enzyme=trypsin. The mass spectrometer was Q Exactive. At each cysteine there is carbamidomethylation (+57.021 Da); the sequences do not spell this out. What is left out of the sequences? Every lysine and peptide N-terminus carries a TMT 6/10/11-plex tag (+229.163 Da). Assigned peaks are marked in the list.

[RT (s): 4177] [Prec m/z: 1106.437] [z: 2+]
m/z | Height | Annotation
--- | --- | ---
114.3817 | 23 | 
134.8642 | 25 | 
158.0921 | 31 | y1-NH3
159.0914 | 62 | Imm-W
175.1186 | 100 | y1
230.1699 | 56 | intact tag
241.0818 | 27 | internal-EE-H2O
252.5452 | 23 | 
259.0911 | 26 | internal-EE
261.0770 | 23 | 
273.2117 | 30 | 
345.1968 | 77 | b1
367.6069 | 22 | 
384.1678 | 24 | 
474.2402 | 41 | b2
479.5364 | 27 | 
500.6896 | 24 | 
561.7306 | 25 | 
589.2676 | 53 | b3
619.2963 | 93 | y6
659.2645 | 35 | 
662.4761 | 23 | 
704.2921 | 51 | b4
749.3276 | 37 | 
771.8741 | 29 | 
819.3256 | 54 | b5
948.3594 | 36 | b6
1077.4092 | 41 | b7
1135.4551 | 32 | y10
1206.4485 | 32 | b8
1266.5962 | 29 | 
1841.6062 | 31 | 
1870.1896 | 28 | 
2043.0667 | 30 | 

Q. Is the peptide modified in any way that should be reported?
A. None to report.

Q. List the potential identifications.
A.
- DEDDDEEEEEEGGSWGR (prob. 99%)

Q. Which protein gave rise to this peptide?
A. HCLS1-associated protein X-1 (HAX1, O00165), residues 30 to 46.

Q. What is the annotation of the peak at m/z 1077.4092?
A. m/z 1077.4092 is assigned as b7, that is, the first 7 residues (DEDDDEE), charge 1+.